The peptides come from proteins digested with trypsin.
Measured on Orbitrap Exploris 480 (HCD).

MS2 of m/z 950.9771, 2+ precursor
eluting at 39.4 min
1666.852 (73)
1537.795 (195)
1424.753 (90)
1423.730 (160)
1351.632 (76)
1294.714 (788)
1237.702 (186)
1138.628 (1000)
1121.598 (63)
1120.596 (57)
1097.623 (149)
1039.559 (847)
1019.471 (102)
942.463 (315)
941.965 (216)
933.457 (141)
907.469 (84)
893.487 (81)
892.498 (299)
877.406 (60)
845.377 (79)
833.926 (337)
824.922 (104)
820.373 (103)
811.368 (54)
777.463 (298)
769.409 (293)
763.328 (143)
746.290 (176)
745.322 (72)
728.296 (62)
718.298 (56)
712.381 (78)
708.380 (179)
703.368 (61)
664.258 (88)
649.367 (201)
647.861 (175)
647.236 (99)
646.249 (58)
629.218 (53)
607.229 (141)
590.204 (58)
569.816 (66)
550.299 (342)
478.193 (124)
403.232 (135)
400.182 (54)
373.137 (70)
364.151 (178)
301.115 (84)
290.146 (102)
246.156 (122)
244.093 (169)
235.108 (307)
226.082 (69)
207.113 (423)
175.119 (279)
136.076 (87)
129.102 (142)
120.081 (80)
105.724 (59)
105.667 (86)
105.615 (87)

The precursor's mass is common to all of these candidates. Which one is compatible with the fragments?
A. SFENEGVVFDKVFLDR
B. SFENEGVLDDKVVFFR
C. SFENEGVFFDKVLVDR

Select A (SFENEGVVFDKVFLDR).

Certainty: 0.99
Explained peaks:
* 120.081 = imm(F)
* 175.119 = y1
* 207.113 = a2
* 226.082 = int EN-H2O
* 235.108 = b2
* 244.093 = int EN
* 290.146 = y2
* 301.115 = int NEG
* 364.151 = b3
* 373.137 = int ENE
* 400.182 = int NEGV
* 403.232 = y3
* 478.193 = b4
* 550.299 = y4
* 569.816 = y9(2+)
* 590.204 = b5-NH3
* 607.229 = b5
* 646.249 = b6-H2O
* 647.236 = b6-NH3
* 647.861 = y11(2+)
* 649.367 = y5
* 664.258 = b6
* 712.381 = y12(2+)
* 745.322 = b7-H2O
* 763.328 = b7
* 769.409 = y13(2+)
* 777.463 = y6
* 824.922 = y14-H2O(2+)
* 833.926 = y14(2+)
* 845.377 = b8-NH3
* 892.498 = y7
* 907.469 = y15(2+)
* 941.965 = precursor-H2O(2+)
* 942.463 = precursor-NH3(2+)
* 1039.559 = y8
* 1121.598 = y9-NH3
* 1138.628 = y9
* 1237.702 = y10
* 1294.714 = y11
* 1537.795 = y13
* 1666.852 = y14